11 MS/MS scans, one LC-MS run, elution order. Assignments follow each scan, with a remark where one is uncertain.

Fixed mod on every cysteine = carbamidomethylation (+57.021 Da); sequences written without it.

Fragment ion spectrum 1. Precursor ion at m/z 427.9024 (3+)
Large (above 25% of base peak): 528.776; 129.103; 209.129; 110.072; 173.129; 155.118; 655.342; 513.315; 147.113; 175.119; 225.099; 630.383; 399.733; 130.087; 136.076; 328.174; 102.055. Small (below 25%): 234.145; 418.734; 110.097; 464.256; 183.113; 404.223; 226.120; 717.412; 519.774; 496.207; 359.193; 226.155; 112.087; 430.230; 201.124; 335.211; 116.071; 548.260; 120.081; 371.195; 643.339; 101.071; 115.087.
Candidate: [Delta:H(2)C(2)]-AKEEERPQIR - more likely than not
Ions assigned: y1 175.119 | y4 513.315 | y5++ 335.211 | y6++ 399.733 | y7++ 464.256 | y8++ 528.776 | b2 226.155 | y8-H2O++ 519.774 | b2-NH3 209.129 | imm Q 101.071 | imm E 102.055 | imm R-NH3 112.087

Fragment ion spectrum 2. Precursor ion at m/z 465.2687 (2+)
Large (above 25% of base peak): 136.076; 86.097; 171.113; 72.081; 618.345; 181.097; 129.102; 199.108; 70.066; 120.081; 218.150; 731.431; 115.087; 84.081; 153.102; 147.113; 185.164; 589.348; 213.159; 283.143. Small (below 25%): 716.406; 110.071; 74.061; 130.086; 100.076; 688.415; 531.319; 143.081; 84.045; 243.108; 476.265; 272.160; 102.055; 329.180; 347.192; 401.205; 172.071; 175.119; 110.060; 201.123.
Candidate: [Delta:H(2)C(2)]-ATISALEAK - highly likely
Ions assigned: y1 147.113 | y2 218.150 | y3 347.192 | y5 531.319 | y6 618.345 | y7 731.431 | b2 199.108 | y1-H2O 129.102 | y1-NH3 130.086 | y2-NH3 201.123 | y3-H2O 329.180 | b2-H2O 181.097 | a1 70.066 | a2 171.113 | internal ISA 272.160 | internal SALE 401.205 | imm T 74.061 | imm E-H2O 84.045 | imm K-NH3 84.081 | imm L/I 86.097 | imm E 102.055

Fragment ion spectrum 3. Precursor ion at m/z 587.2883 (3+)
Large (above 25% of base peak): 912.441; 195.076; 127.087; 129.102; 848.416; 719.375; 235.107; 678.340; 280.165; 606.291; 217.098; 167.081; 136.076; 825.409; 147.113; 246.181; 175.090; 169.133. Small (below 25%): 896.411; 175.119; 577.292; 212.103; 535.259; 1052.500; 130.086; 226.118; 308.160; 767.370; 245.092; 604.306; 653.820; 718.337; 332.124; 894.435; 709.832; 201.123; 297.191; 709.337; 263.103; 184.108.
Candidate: [Delta:H(2)C(2)]-QGLETDNKELACEVK - more likely than not
Ions assigned: y1 147.113 | y2 246.181 | y4 535.259 | y5 606.291 | y6 719.375 | y7 848.416 | y11++ 653.820 | y12++ 718.337 | b2 212.103 | b8 912.441 | y1-H2O 129.102 | y1-NH3 130.086 | y12-H2O++ 709.337 | y12-NH3++ 709.832 | b2-NH3 195.076 | b3-NH3 308.160 | b8-H2O 894.435 | b11-H2O++ 604.306 | a1 127.087 | a2 184.108 | a3 297.191

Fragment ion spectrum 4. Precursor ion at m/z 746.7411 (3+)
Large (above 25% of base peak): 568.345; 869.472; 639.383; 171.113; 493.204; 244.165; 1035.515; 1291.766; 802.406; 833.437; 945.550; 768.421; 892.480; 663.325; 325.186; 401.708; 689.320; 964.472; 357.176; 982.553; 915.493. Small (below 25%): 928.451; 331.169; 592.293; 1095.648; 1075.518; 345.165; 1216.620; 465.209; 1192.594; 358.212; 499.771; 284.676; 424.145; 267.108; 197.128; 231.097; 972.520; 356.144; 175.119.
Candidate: unknown

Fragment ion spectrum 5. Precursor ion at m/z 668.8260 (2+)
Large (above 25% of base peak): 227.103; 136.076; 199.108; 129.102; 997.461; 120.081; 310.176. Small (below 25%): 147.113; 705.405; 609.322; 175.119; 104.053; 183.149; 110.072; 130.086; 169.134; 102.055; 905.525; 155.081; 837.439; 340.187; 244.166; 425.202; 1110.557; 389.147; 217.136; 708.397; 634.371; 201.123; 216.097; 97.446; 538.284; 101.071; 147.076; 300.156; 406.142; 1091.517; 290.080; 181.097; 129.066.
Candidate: [Delta:H(2)C(2)]-EAICEVALDYK - highly likely
Ions assigned: y1 147.113 | y2 310.176 | y3 425.202 | y4 538.284 | y5 609.322 | y6 708.397 | y7 837.439 | y8 997.461 | y9 1110.557 | b2 227.103 | b3 340.187 | y1-H2O 129.102 | y1-NH3 130.086 | a2 199.108 | internal CE 290.080 | internal EVA 300.156 | internal CEV 389.147 | imm E 102.055 | imm Y 136.076

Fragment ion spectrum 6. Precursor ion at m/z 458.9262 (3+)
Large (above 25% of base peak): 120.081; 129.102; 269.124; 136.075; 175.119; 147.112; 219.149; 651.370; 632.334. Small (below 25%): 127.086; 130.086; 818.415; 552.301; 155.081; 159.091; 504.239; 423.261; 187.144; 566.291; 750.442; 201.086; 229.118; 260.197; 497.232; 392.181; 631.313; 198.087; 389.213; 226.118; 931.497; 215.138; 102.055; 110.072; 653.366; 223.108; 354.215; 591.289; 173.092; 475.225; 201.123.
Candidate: [Delta:H(2)C(2)]-AGNLDKVVEYLK - highly likely
Ions assigned: y1 147.112 | y2 260.197 | y3 423.261 | y4 552.301 | y5 651.370 | y6 750.442 | b2 155.081 | b3 269.124 | b5 497.232 | y1-H2O 129.102 | y1-NH3 130.086 | a2 127.086 | internal VEY 392.181 | imm E 102.055 | imm Y 136.075

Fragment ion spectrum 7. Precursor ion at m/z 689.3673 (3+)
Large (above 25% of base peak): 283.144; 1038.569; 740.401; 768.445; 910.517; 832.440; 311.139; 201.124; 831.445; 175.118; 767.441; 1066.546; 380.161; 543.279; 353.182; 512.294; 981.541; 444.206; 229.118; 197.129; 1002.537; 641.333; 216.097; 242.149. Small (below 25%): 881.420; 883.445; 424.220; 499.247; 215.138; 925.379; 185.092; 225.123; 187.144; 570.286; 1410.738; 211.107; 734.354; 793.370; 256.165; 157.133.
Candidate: [Delta:H(2)C(2)]-TTTNVLGDSLGAGIVEHLSR - highly likely
Ions assigned: y1 175.118 | y4 512.294 | y5 641.333 | y6 740.401 | y8 910.517 | y9 981.541 | y10 1038.569 | y14 1410.738 | b2 229.118 | b4 444.206 | b5 543.279 | b2-H2O 211.107 | a2 201.124 | internal TN 216.097 | internal LGA 242.149

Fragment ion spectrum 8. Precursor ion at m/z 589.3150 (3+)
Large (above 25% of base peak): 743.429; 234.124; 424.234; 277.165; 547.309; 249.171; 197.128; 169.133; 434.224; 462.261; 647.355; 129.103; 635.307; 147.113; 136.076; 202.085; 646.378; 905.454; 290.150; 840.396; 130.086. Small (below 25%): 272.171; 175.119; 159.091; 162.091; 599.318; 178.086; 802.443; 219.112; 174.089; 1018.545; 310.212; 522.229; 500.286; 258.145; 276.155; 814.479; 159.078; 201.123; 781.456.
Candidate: [Acetyl]-LHDNLIISDLENTVK - about even
Ions assigned: y1 147.113 | y8 905.454 | y9 1018.545 | b4 522.229 | b5 635.307 | y1-H2O 129.103 | y1-NH3 130.086

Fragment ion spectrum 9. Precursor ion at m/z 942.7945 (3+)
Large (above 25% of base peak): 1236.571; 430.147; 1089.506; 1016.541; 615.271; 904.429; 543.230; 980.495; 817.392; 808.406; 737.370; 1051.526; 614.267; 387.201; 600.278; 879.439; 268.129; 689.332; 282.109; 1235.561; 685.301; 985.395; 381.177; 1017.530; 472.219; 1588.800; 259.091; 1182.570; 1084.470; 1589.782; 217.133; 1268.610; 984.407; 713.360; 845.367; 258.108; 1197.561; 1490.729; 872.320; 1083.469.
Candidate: LAHSVSGQGDAAPHFVGVSM[Oxidation]DAAGITQGK with an M+2 precursor - less likely / SGPFGQLFRPDNFIFGQTGAGNNWAK - less likely
Ions assigned (top candidate): y16++ 817.392 | y28+++ 904.429 | y16-H2O++ 808.406

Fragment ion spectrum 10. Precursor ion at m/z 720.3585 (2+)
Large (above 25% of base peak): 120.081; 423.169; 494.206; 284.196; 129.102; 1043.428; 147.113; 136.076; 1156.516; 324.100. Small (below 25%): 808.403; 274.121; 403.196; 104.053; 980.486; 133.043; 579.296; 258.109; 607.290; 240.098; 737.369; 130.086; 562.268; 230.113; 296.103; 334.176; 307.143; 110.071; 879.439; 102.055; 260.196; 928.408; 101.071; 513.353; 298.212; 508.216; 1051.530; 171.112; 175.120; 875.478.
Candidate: LGILDLLDEECK, carrying a sodium ion in place of a proton (+21.982 Da) at an undetermined site - highly likely
Ions assigned: y1 147.113 | y2 307.143 | y7 928.408 | y8 1043.428 | y9 1156.516 | b2 171.112 | b3 284.196 | b8 875.478 | y1-H2O 129.102 | y1-NH3 130.086 | imm E 102.055 | imm C(cam) 133.043

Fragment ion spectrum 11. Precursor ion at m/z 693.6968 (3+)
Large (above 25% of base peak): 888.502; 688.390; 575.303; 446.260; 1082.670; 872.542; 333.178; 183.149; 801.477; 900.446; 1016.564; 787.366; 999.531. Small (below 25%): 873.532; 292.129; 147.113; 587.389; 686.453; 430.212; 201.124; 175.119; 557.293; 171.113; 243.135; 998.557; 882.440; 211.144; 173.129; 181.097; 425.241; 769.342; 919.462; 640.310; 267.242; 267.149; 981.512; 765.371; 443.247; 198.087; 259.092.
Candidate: [Delta:H(2)C(2)]-M[Oxidation]KQVEELYQSLLELGEK - about even
Ions assigned: y1 147.113 | y3 333.178 | y4 446.260 | y5 575.303 | y6 688.390 | y7 801.477 | y8 888.502 | y9 1016.564 | b3 430.212 | b6 787.366 | b7 900.446 | y5-H2O 557.293 | y9-H2O 998.557 | y9-NH3 999.531 | b5-H2O 640.310 | b7-H2O 882.440 | internal LG 171.113 | internal SL-CO 173.129 | internal SL 201.124 | internal EL 243.135 | internal EE 259.092 | internal YQ 292.129 | internal SLLE 443.247

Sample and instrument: Taxonomy: Mus musculus. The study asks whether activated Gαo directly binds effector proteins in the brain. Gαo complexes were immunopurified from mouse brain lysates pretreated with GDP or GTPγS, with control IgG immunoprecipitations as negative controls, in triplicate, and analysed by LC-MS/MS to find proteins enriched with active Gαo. Whole brain lysate pretreated with GDP or GTPγS; anti-Gαo or control IgG crosslinked-bead IP; short SDS-PAGE gel plug, in-gel trypsin digestion; nanoACQUITY UPLC C18, Q Exactive Plus DDA HCD. Conditions of this sample: material: whole brain lysate immunoprecipitate; treatment: anti-Gαo IP, GDP; dose: 100 µM nucleotide; extract: gel plug in-gel tryptic digest. Cleavage enzyme: trypsin. Which instrument and fragmentation? Q Exactive Plus and HCD.